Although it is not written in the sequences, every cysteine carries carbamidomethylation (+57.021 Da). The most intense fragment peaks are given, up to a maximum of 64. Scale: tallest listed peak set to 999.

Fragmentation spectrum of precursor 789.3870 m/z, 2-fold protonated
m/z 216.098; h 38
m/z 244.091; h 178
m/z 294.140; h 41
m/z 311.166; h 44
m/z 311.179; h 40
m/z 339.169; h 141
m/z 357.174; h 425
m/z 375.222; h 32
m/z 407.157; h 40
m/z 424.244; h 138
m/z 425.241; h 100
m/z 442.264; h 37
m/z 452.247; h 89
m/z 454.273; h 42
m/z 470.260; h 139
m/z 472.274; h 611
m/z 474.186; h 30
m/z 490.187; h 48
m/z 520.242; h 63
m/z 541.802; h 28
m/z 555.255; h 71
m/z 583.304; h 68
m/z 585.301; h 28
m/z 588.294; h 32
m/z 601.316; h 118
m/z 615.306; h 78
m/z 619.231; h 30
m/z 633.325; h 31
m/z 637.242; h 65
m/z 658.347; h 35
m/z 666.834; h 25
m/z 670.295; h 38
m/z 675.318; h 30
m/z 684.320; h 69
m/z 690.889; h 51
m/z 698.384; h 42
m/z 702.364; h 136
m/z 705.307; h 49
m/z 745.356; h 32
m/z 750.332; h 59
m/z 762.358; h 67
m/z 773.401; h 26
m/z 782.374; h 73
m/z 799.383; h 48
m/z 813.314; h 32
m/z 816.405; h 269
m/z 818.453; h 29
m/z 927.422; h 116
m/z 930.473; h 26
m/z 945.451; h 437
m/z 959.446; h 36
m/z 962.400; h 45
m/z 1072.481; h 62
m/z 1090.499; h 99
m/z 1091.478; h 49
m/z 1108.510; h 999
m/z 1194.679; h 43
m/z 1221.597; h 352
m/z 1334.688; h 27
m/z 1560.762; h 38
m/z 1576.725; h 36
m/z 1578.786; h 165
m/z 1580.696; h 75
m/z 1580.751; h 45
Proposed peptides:
- ENIIYENTEPVEK, 0.99
Mods: none
Elemental formula: C69H108N16O26
Calculated monoisotopic mass: 1576.7621 Da
Error: -1.7 ppm
Matched intensity: 70%
Cleavages seen: 9 of 12
Protein: Complement factor H-like isoform X1 (LOC113065131, A0A6P6M6C7)
Protein positions: 28-40
Interpreted peaks: 375.222 y3 +VEK, 472.274 y4 +P, 601.316 y5 +E, 702.364 y6 +T, 816.405 y7 +N, 945.451 y8 +E, 1108.510 y9 +Y, 1221.597 y10 +I, 1334.688 y11 +I, 244.091 b2 +EN, 357.174 b3 +I, 470.260 b4 +I, 633.325 b5 +Y, 762.358 b6 +E, 583.304 y5-H2O, 799.383 y7-NH3, 1090.499 y9-H2O, 1091.478 y9-NH3, 339.169 b3-H2O, 452.247 b4-H2O, 615.306 b5-H2O, 959.446 b8-H2O, 216.098 a2, 442.264 a4, 407.157 internal-YEN, 520.242 internal-IYEN

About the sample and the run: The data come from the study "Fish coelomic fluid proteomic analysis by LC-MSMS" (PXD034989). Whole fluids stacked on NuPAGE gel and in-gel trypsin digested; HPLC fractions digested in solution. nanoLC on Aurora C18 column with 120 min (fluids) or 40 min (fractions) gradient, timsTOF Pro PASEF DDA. The proteins had been digested by trypsin. Instrument = timsTOF Pro.